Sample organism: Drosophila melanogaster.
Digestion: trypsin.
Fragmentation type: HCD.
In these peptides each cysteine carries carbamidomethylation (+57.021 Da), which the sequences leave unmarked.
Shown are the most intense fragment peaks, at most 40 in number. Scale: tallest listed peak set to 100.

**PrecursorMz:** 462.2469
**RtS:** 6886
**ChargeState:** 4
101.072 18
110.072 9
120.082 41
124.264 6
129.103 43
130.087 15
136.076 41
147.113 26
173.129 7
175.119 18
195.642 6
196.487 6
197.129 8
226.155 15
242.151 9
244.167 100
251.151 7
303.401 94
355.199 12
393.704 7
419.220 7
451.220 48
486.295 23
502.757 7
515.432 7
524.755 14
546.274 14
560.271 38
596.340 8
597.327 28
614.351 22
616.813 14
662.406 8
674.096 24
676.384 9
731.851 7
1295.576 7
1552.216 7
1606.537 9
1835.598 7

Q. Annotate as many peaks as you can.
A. 101.07 Imm-Q | 120.08 Imm-F | 129.10 y1-H2O | 130.09 y1-NH3 | 147.11 y1 | 226.16 y2-H2O | 242.15 internal IQ | 244.17 y2 | 355.20 y3-H2O | 393.70 b6²⁺ | 451.22 b7²⁺ | 486.30 y4 | 524.76 b8²⁺ | 560.27 b9²⁺ | 596.34 y5-H2O | 597.33 y5-NH3 | 614.35 y5 | 616.81 b10²⁺

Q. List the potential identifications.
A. DNRRPFDFAIQLEPK
Confidence in the match: 99%
Other contenders: none found